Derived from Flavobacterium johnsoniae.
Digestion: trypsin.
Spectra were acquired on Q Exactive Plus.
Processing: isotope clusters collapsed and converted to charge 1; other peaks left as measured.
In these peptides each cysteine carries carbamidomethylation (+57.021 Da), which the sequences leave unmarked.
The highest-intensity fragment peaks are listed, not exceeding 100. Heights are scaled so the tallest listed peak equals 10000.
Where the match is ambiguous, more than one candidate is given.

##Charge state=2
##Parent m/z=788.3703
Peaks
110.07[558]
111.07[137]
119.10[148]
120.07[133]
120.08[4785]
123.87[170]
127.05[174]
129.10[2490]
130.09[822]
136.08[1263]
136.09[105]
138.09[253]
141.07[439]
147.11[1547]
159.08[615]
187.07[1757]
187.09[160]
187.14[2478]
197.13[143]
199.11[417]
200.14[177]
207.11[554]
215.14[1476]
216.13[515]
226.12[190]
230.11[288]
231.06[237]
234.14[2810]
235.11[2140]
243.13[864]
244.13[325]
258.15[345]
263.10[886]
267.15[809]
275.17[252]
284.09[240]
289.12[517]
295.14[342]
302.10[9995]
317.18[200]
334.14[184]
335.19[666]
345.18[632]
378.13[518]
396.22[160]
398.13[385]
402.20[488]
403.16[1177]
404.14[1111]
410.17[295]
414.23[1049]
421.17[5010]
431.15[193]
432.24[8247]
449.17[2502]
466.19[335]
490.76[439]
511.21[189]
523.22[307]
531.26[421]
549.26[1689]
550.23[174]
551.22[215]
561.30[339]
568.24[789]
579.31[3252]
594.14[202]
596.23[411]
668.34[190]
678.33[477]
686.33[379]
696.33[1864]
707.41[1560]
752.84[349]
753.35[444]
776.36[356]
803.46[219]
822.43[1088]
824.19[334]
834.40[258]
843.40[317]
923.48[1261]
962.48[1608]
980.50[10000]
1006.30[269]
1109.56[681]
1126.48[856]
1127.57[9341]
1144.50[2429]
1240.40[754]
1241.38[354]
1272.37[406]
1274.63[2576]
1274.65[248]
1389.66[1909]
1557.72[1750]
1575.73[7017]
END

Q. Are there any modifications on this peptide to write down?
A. No, there is none to report.

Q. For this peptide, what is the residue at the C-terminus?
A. Lysine (K).

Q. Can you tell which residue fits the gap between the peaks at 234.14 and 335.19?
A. That is a gap of 101.05, so it matches threonine (T) (residue mass 101.05).

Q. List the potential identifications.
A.
#1 ADDFFGTDKFPTSK - 99%

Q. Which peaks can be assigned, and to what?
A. y1 at 147.11, y2 at 234.14, y3 at 335.19, y4 at 432.24, y5 at 579.31, y6 at 707.41, y7 at 822.43, y8 at 923.48, y9 at 980.50, y9++ at 490.76, y10 at 1127.57, y11 at 1274.65, y12 at 1389.66, y13++ at 752.84, b2 at 187.07, b3 at 302.10, b4 at 449.17, b5 at 596.23, b10 at 1144.50, y1-H2O at 129.10, y1-NH3 at 130.09, y2-H2O at 216.13, y3-H2O at 317.18, y4-H2O at 414.23, y5-H2O at 561.30, y9-H2O at 962.48, y10-H2O at 1109.56, y12-H2O++ at 686.33, b3-H2O at 284.09, b4-H2O at 431.15, b10-H2O at 1126.48, a2 at 159.08, a4 at 421.17, a5 at 568.24, precursor at 1575.73, internal PT at 199.11, internal DD at 231.06, internal DF-CO at 235.11, internal DK at 244.13, internal DF at 263.10, internal FF-CO at 267.15, internal FF at 295.14, internal TDK at 345.18, internal DDF at 378.13, internal GTDK at 402.20, internal DFF at 410.17, imm F at 120.08